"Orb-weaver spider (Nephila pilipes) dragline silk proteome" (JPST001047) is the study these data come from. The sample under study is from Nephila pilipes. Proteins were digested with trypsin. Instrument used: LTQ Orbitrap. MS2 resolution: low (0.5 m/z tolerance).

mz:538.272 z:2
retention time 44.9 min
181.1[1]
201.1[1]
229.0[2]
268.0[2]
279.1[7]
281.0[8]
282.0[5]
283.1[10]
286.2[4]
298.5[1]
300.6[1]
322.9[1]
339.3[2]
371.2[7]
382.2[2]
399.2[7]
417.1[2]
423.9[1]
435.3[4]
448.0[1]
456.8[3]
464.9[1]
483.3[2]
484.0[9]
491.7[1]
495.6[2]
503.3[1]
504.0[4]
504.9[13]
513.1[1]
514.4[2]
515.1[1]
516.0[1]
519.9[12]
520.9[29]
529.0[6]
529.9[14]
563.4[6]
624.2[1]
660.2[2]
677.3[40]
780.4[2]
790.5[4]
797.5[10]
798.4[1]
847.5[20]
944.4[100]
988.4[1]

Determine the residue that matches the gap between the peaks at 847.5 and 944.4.
Observed difference: 96.9. Matching residue: proline (P). Residue mass: 97.1.

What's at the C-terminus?
Tyrosine (Y)

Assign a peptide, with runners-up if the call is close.
MPGINQRPY
Probability correct: 99%

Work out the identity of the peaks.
[(944.4, "y8"), (677.3, "y5"), (847.5, "y7"), (797.5, "b7"), (371.2, "a4"), (399.2, "b4"), (279.1, "y2"), (563.4, "y4"), (790.5, "y6"), (435.3, "y3"), (286.2, "b3"), (780.4, "b7-NH3"), (382.2, "b4-NH3"), (798.4, "b7 isotope")]